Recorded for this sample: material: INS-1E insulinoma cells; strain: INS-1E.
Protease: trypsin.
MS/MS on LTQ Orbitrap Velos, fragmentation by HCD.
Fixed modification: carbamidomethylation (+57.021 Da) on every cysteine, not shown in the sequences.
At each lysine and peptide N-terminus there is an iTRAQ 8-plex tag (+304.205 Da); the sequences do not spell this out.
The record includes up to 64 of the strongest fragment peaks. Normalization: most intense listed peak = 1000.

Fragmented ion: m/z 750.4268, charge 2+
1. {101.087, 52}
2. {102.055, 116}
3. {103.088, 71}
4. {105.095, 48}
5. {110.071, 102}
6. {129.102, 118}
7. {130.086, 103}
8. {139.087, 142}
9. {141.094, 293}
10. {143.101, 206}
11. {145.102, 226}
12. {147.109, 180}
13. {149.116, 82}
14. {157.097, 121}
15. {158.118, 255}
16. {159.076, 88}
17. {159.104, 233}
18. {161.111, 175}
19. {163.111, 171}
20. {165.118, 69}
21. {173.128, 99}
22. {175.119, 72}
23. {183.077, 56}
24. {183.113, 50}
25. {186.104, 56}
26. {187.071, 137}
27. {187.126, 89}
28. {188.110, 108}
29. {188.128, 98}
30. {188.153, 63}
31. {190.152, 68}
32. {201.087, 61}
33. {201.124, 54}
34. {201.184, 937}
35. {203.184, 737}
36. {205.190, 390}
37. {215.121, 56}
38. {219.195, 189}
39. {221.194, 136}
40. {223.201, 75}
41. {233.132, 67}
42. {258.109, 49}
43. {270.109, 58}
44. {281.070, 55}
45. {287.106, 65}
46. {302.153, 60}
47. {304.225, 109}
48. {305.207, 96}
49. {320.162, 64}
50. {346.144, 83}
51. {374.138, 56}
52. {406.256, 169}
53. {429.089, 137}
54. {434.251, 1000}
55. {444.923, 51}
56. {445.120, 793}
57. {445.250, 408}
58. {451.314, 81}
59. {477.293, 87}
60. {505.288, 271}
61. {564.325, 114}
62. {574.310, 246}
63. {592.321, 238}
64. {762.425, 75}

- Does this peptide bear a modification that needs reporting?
  None.

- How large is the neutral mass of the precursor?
  1498.839 Da = 2 × (m/z − 1.00728).

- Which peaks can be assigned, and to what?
  y1 +K at 451.314 | b1 +E at 434.251 | b2 +A at 505.288 | b3 +S at 592.321 | b5 +LG at 762.425 | b3-18 at 574.310 | a1 at 406.256 | a2 at 477.293 | a3 at 564.325 | int(GEA) at 258.109 | imm E at 102.055 | tag ion at 305.207

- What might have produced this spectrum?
  EASLGEASK
Match confidence: very high

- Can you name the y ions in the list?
  y1.